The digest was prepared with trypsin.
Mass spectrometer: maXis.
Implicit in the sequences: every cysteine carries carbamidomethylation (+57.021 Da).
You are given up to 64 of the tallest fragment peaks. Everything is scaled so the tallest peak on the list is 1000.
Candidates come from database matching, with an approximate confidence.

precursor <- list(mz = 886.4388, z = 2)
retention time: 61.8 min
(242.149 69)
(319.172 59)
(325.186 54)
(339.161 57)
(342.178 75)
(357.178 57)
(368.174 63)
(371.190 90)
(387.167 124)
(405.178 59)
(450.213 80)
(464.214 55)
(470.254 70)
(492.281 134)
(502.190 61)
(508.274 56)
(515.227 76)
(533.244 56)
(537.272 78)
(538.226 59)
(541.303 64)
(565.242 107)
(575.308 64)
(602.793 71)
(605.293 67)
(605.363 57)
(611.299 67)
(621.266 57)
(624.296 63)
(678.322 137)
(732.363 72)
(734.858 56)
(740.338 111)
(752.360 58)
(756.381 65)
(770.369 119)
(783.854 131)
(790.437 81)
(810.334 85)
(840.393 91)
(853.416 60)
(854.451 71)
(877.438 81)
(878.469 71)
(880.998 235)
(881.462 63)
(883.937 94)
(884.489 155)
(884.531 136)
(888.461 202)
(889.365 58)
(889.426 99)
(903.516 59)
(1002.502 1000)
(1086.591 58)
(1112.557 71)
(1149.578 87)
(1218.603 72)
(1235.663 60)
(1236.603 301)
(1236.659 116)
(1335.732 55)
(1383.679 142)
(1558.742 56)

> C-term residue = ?
Arginine, written R.

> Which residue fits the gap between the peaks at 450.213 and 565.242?
It works out to 115.029, which fits aspartate (D) (residue mass 115.027).

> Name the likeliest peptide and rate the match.
ITSSFSFPQVLDMGSR
P(correct): 99%

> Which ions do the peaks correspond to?
y3	319.172
y4	450.213
y5	565.242
y6	678.322
y9	1002.502
y10	1149.578
y11	1236.603
y12	1383.679
b7	770.369
y11-18	1218.603
b4-18	371.190
b6-18	605.293
b7-18	752.360
p-18^2+	877.438
internal PQV	325.186

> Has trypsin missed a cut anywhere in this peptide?
No site was missed.

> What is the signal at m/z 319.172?
At m/z 319.172: y3, corresponding to the last 3 residues (GSR), charge 1+.

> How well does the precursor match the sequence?
The error is +1.1 ppm relative to the theoretical m/z of 886.4378.